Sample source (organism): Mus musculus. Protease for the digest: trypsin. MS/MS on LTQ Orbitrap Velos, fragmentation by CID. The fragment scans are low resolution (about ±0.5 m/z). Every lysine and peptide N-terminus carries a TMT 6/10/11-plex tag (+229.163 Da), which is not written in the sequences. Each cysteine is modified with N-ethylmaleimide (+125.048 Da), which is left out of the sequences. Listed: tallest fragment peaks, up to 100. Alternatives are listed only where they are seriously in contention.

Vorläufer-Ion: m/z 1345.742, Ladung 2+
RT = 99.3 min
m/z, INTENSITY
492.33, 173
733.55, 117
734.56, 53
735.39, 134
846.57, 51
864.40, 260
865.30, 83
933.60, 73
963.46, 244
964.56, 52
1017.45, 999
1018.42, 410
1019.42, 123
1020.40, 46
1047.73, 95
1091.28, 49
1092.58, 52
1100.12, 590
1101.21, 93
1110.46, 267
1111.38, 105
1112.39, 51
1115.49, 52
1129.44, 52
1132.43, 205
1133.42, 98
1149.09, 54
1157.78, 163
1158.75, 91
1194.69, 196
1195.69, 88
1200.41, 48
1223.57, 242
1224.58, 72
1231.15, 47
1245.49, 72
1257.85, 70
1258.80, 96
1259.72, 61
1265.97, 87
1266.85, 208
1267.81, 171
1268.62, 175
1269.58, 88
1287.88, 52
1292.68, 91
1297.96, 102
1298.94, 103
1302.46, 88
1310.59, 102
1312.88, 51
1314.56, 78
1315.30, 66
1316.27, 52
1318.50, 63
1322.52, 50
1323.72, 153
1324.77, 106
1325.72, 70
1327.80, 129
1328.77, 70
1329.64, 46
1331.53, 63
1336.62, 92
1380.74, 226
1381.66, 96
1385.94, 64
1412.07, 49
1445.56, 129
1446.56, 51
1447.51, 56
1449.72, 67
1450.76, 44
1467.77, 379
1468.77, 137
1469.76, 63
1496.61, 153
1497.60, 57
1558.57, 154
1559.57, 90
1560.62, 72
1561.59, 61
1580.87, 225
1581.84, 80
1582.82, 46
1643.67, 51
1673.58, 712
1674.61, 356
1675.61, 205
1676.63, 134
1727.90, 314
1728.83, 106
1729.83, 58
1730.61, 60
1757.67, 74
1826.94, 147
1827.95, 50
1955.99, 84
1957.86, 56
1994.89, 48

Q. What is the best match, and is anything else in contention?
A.
1) FDGGEEVFLSGEFNSLKK, 0.99

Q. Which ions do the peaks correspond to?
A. y2 (733.55), y3 (846.57), y4 (933.60), y5 (1047.73), y6 (1194.69), y7 (1323.72), y8 (1380.74), y9 (1467.77), y10 (1580.87), y11 (1727.90), y12 (1826.94), y13 (1955.99), y16++ (1100.12), y17++ (1157.78), b2 (492.33), b5 (735.39), b7 (963.46), b8 (1110.46), b9 (1223.57), b10 (1310.59), b12 (1496.61), b13 (1643.67), b14 (1757.67), b16 (1957.86), y9-H2O (1449.72), b8-H2O (1092.58), b6 or y11++ (864.40), p-H2O++ (1336.62), b7 M+1 (964.56), b8 M+1 (1111.38), y6 M+1 (1195.69), b9 M+1 (1224.58), y7 M+1 (1324.77), y8 M+1 (1381.66), y9 M+1 (1468.77), b12 M+1 (1497.60), y10 M+1 (1581.84), y11 M+1 (1728.83), y12 M+1 (1827.95)